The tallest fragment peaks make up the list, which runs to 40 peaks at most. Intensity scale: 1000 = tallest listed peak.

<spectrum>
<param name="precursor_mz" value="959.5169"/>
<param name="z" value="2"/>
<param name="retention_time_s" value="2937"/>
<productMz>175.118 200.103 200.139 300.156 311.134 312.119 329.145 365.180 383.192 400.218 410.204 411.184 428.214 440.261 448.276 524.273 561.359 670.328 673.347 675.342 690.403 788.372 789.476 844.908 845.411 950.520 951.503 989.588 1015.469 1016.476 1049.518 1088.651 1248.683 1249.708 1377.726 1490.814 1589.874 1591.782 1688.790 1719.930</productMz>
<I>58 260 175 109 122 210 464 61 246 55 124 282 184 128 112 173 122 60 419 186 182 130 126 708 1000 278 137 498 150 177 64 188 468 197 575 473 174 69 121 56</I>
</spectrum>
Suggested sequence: QAEVLEC(cam)VSLVELTSLK (confidence 99%)
Molecular formula: C83H144N20O29S | Theoretical neutral mass: 1917.0129 Da | Intensity explained: 54% | Cleavages seen: 12 of 16 | Protein: Adenine phosphoribosyltransferase (APRT, P07741) | Residues: 147-163 | Protein's organism: Homo sapiens | Precursor neutral mass: 1917.019 Da
Peak labels:
448.276,y4
561.359,y5 +L
690.403,y6 +E
789.476,y7 +V
989.588,y9 +SL
1088.651,y10 +V
1248.683,y11 +C(cam)
1377.726,y12 +E
1490.814,y13 +L
1589.874,y14 +V
200.103,b2 +QA
329.145,b3 +E
428.214,b4 +V
1016.476,b9
311.134,b3-H2O
312.119,b3-NH3
410.204,b4-H2O
411.184,b4-NH3
524.273,b5-NH3
400.218,a4
300.156,int. AEV

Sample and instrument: Species sampled: Homo sapiens. Conditions of this sample: run type: fraction series; strain: Hep3B; material: cells; health: hepatocellular carcinoma; method: Q Exactive, data-dependent LC-MS/MS; fraction: fraction 9. Tandem mass spectra were obtained by HCD.